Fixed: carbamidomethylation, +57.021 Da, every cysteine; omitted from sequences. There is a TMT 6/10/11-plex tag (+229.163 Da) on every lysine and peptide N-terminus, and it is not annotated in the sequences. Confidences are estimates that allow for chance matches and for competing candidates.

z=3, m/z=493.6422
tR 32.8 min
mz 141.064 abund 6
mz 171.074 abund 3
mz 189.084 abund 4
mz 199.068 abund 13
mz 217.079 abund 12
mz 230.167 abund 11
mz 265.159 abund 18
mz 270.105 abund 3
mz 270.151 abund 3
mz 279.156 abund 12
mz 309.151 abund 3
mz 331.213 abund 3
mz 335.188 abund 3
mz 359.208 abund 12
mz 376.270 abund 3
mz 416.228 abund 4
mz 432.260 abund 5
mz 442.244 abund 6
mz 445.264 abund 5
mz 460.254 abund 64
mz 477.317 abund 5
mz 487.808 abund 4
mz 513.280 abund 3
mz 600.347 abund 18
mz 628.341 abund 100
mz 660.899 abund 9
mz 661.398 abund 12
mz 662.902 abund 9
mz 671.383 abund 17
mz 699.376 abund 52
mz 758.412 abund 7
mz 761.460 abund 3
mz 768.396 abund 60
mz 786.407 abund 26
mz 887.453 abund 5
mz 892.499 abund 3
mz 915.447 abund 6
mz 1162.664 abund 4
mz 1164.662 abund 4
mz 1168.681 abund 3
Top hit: KMGNITK
Match confidence: probable
Runners-up: none found
Formula: C57[13C]12H122N13[15N]3O16S; Share of listed intensity explained: 6%; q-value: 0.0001
Fragment ions: 376.270 y1; 477.317 y2; 761.460 y5; 892.499 y6; 445.264 b4^2; 230.167 cleaved tag

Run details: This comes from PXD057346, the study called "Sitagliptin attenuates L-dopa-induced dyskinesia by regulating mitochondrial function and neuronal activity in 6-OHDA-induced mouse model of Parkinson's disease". This one is from Mus musculus. Recorded for this sample: run type: fraction series; material: striatum; mixed conditions: vehicle + L-dopa and sitagliptin + L-dopa; fraction: fraction 01. The digesting enzyme was trypsin. Fragment spectra were generated by HCD and measured on Orbitrap Exploris 240.